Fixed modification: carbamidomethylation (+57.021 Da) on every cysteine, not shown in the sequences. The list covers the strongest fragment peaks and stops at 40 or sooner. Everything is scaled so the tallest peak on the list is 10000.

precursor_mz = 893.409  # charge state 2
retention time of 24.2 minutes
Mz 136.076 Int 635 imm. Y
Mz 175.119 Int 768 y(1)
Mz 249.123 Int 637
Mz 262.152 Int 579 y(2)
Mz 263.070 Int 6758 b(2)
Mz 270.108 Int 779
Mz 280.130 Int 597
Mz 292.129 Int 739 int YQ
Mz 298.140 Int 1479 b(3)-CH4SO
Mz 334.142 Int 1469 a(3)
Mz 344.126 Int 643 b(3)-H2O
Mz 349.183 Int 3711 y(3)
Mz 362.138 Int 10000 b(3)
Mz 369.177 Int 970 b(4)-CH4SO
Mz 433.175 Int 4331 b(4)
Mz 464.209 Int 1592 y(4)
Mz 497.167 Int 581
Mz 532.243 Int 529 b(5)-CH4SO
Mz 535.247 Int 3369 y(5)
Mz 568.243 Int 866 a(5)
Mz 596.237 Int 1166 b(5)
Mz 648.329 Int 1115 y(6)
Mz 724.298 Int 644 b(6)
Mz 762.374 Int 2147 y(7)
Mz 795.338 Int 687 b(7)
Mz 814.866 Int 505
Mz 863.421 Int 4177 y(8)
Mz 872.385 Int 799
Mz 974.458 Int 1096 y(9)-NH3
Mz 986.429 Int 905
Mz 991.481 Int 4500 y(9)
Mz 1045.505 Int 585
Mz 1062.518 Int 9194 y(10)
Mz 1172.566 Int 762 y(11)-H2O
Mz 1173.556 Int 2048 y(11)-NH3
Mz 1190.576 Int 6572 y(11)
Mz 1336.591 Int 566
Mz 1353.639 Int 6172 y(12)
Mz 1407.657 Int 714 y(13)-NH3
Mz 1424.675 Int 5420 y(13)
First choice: M(ox)DVAYQAQTNIADSSR, confident
Chemical formula: C72H116N22O29S
Backbone bonds with an ion: 14 of 15

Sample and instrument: Protein digestion was performed with trypsin. Peptides were fragmented with HCD.